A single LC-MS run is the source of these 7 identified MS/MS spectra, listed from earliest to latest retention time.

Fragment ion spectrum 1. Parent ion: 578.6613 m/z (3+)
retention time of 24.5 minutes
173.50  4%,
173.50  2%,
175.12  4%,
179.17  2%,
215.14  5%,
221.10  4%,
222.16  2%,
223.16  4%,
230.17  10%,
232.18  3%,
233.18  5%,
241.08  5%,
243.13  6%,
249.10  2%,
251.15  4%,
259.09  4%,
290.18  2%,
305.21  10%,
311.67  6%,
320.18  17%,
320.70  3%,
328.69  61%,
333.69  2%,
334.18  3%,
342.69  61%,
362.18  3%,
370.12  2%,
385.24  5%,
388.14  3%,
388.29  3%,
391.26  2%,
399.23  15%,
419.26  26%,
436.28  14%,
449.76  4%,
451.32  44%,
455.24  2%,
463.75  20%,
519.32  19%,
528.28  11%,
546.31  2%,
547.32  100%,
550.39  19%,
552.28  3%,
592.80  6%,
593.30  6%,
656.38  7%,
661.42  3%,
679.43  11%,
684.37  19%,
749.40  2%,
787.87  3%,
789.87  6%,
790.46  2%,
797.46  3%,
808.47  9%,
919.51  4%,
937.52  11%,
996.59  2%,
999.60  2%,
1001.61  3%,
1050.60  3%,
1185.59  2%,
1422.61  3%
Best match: (+304.21)-NQHLEEEVK(+304.21)
Est. probability: 0.99
Not ruled out: none in contention
Formula: C63[13C]14H126N16[15N]4O24
Ion assignments: internal LE-CO = 215.14, internal HL-CO = 223.16, internal EE-H2O = 241.08, internal LE = 243.13, internal HL = 251.15, internal EE = 259.09, cleaved tag = 305.21, b(3)-H2O^2 = 333.69, b(3)-NH3^2 = 334.18, b(3)^2 = 342.69, internal EEE-H2O = 370.12, internal EEE = 388.14, a(1) = 391.26, b(4)^2 = 399.23, b(1) = 419.26, y(1) = 451.32, b(5)-NH3^2 = 455.24, b(5)^2 = 463.75, a(2) = 519.32, b(6)^2 = 528.28, b(2) = 547.32, y(2) = 550.39, b(7)^2 = 592.80, b(7)^2 iso1 = 593.30, a(3) = 656.38, y(3)-H2O = 661.42, y(3) = 679.43, b(3) = 684.37, y(4)-H2O = 790.46, b(4) = 797.46, y(4) = 808.47, y(5)-H2O = 919.51, y(5) = 937.52, y(6) = 1050.60

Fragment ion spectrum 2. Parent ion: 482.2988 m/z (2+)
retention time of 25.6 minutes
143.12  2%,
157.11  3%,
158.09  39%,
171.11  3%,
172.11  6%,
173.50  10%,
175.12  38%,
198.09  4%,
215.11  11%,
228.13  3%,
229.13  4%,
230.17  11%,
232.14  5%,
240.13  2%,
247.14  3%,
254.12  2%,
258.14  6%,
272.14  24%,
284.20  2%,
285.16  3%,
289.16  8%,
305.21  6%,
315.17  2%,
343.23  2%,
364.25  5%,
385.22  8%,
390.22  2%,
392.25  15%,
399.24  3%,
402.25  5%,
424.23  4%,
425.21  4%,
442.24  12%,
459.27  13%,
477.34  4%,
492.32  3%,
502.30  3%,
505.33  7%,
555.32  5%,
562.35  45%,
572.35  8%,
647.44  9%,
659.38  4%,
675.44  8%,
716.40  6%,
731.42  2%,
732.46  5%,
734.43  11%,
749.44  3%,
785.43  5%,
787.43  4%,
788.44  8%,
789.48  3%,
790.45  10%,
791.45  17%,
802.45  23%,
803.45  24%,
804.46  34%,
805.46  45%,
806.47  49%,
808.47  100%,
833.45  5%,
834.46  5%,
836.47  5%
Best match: (+304.21)-SLGLGGR
Est. probability: 0.99
Not ruled out: none in contention
Formula: C35[13C]7H75N11[15N]2O12
Ion assignments: y(1)-H2O = 157.11, y(1)-NH3 = 158.09, y(1) = 175.12, y(2)-NH3 = 215.11, internal GLG = 228.13, y(2) = 232.14, y(3)-NH3 = 272.14, internal LGL = 284.20, internal GLGG = 285.16, y(3) = 289.16, cleaved tag = 305.21, a(1) = 364.25, y(4)-NH3 = 385.22, b(1) = 392.25, y(4) = 402.25, y(5)-NH3 = 442.24, y(5) = 459.27, a(2) = 477.34, b(2) = 505.33, y(6)-NH3 = 555.32, b(3) = 562.35, y(6) = 572.35, a(4) = 647.44, b(4) = 675.44, b(5) = 732.46, b(6) = 789.48

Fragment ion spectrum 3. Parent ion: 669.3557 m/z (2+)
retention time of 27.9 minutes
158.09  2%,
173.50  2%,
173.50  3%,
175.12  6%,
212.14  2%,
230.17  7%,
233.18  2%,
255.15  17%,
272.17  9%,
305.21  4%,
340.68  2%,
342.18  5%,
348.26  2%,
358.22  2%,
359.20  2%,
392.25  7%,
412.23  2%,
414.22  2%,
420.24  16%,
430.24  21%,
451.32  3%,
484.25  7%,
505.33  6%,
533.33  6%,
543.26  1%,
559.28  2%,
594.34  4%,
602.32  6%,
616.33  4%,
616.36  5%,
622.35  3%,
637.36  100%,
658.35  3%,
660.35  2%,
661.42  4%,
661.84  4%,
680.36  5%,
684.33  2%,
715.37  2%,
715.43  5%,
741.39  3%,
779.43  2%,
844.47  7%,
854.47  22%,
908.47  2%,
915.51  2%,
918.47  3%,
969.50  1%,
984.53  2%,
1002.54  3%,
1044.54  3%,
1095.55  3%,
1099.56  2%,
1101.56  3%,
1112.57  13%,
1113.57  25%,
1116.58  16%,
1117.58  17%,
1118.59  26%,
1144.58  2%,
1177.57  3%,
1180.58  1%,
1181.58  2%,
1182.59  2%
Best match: (+304.21)-DLM(+15.99)VEASPR
Est. probability: 0.99
Not ruled out: none in contention
Formula: C50[13C]7H97N13[15N]2O19S
Ion assignments: y(1)-NH3 = 158.09, y(1) = 175.12, y(2)-NH3 = 255.15, y(2) = 272.17, cleaved tag = 305.21, y(3)-NH3 = 342.18, y(3) = 359.20, a(1) = 392.25, y(4)-H2O = 412.23, b(1) = 420.24, y(4) = 430.24, a(2) = 505.33, b(2) = 533.33, y(5) = 559.28, b(3)-CH4SO = 616.36, parent-CH4SO^2 = 637.36, y(6) = 658.35, parent-H2O^2 = 660.35, b(3) = 680.36, b(4)-CH4SO = 715.43, y(7)-CH4SO = 741.39, b(4) = 779.43, b(5)-CH4SO = 844.47, y(8)-CH4SO = 854.47, b(5) = 908.47, b(6)-CH4SO = 915.51, y(8) = 918.47, b(7)-CH4SO = 1002.54

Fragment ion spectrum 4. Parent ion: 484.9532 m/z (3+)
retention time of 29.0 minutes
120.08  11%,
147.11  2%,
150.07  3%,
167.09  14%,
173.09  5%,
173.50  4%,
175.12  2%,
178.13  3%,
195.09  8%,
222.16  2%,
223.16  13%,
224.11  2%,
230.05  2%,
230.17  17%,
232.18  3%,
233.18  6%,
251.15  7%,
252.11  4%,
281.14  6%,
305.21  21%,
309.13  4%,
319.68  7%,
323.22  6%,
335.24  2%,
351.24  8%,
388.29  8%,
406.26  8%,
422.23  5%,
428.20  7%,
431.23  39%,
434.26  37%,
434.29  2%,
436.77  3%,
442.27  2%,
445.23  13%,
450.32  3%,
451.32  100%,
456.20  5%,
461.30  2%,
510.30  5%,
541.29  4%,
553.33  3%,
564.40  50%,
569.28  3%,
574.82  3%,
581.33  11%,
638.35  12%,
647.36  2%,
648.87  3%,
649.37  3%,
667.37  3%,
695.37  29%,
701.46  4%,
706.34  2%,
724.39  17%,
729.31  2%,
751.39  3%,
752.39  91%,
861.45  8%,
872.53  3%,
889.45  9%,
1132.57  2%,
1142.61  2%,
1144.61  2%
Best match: (+304.21)-EFGGGHIK(+304.21)
Est. probability: 0.99
Not ruled out: none in contention
Formula: C54[13C]14H107N13[15N]4O17
Ion assignments: F immonium = 120.08, internal GH-CO = 167.09, internal GH = 195.09, internal HI-CO = 223.16, internal HI = 251.15, internal GGH = 252.11, cleaved tag = 305.21, internal GGGH = 309.13, y(3)^2 = 351.24, a(1) = 406.26, b(1) = 434.26, y(1)-NH3 = 434.29, y(6)^2 = 436.77, b(6)^2 = 445.23, y(1) = 451.32, y(7)^2 = 510.30, a(2) = 553.33, y(2) = 564.40, b(2) = 581.33, b(3) = 638.35, a(4) = 667.37, b(4) = 695.37, y(3) = 701.46, a(5) = 724.39, b(5) = 752.39, a(6) = 861.45, y(6) = 872.53, b(6) = 889.45

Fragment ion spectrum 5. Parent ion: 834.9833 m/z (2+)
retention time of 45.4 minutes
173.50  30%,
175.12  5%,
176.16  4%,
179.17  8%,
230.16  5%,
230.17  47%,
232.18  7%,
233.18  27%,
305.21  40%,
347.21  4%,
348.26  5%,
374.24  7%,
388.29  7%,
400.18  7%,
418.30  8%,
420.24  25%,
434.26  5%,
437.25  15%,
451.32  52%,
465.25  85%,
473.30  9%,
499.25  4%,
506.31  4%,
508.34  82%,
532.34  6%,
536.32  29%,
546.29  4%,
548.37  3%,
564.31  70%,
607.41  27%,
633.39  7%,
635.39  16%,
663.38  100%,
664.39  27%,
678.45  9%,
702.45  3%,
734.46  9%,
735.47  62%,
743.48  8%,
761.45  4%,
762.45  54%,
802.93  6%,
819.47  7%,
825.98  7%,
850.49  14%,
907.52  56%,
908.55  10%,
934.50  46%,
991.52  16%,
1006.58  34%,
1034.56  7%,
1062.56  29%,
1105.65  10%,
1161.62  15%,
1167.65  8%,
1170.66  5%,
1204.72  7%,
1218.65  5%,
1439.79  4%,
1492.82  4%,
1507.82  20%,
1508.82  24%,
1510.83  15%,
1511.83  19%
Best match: (+304.21)-C(+57.02)VVVGDGAVGK(+304.21)
Est. probability: 0.99
Not ruled out: none in contention
Formula: C60[13C]14H127N15[15N]4O21S
Ion assignments: cleaved tag = 305.21, a(1) = 437.25, y(1) = 451.32, b(1) = 465.25, y(2) = 508.34, a(2) = 536.32, b(2) = 564.31, y(3) = 607.41, a(3) = 635.39, b(3) = 663.38, y(4) = 678.45, a(4) = 734.46, y(5) = 735.47, b(4) = 762.45, b(5) = 819.47, parent-H2O^2 = 825.98, y(6) = 850.49, y(7) = 907.52, b(6) = 934.50, b(7) = 991.52, y(8) = 1006.58, a(8) = 1034.56, b(8) = 1062.56, y(9) = 1105.65, b(9) = 1161.62, y(10) = 1204.72, b(10) = 1218.65

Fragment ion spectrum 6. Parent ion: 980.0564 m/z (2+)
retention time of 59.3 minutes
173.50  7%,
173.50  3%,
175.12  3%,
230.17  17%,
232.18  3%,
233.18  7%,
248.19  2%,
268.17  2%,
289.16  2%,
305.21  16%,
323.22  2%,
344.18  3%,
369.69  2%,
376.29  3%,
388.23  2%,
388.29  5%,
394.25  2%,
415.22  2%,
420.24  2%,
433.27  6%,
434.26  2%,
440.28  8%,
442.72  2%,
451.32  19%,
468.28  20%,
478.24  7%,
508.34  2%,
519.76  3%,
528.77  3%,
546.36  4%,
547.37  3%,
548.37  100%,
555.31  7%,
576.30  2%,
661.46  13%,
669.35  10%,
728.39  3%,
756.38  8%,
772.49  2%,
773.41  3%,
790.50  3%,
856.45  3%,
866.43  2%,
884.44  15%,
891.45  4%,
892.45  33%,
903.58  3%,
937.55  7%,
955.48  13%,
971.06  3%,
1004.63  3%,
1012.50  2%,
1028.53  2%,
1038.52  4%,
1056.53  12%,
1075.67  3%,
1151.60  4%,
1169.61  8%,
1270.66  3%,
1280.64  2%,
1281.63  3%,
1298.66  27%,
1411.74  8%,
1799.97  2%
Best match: (+304.21)-YSNSQATLEIPK(+304.21)
Est. probability: 0.99
Not ruled out: none in contention
Formula: C75[13C]14H145N17[15N]4O27
Ion assignments: cleaved tag = 305.21, internal TLE = 344.18, internal ATLE = 415.22, a(1) = 440.28, y(1) = 451.32, b(1) = 468.28, y(2) = 548.37, b(2) = 555.31, y(3) = 661.46, b(3) = 669.35, a(4) = 728.39, b(4) = 756.38, y(4)-H2O = 772.49, y(4) = 790.50, a(5) = 856.45, b(5)-H2O = 866.43, b(5) = 884.44, y(5) = 903.58, b(6) = 955.48, parent-H2O^2 = 971.06, y(6) = 1004.63, a(7) = 1028.53, b(7)-H2O = 1038.52, b(7) = 1056.53, y(7) = 1075.67, b(8)-H2O = 1151.60, b(8) = 1169.61, a(9) = 1270.66, b(9)-H2O = 1280.64, b(9)-NH3 = 1281.63, b(9) = 1298.66, b(10) = 1411.74

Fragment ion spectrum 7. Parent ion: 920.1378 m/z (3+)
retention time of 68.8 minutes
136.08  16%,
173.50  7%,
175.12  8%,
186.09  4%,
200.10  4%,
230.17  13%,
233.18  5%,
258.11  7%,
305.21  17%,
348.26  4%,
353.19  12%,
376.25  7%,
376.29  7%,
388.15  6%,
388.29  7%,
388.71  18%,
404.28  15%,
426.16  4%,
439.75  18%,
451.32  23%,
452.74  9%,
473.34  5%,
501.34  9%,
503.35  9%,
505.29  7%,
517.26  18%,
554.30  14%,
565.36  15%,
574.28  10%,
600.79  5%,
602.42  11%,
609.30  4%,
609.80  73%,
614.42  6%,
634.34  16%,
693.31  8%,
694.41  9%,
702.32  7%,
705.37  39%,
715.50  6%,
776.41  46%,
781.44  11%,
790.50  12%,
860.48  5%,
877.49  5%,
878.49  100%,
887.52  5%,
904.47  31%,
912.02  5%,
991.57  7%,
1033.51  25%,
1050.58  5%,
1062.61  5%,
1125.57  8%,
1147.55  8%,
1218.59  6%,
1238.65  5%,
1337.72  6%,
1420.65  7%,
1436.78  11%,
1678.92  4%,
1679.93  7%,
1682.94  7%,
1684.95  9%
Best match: (+304.21)-AEEAAQENASDYLAIPSENK(+304.21)
Est. probability: 0.99
Not ruled out: none in contention
Formula: C106[13C]14H190N26[15N]4O43
Ion assignments: Y immonium = 136.08, internal NA = 186.09, internal AQ = 200.10, internal QE = 258.11, cleaved tag = 305.21, a(1) = 348.26, b(1) = 376.25, internal NASD = 388.15, y(5)^2 = 439.75, y(1) = 451.32, b(2) = 505.29, y(2) = 565.36, b(3) = 634.34, y(3) = 694.41, b(4) = 705.37, b(5) = 776.41, y(4) = 781.44, y(5)-H2O = 860.48, y(5) = 878.49, b(6) = 904.47, y(6) = 991.57, b(7) = 1033.51, y(7) = 1062.61, b(8) = 1147.55, b(9) = 1218.59, b(11) = 1420.65

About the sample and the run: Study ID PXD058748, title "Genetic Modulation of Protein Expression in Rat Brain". The sample material stems from Rattus norvegicus. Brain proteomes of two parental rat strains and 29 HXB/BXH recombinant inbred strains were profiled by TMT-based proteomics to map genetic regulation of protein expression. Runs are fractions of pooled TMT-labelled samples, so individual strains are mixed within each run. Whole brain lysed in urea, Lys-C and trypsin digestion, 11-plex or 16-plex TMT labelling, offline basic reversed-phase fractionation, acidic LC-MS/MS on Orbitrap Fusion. Sample conditions: material: whole brain. Enzyme used for proteolysis: trypsin. Peptides were fragmented with HCD and the spectra were recorded on Orbitrap Fusion.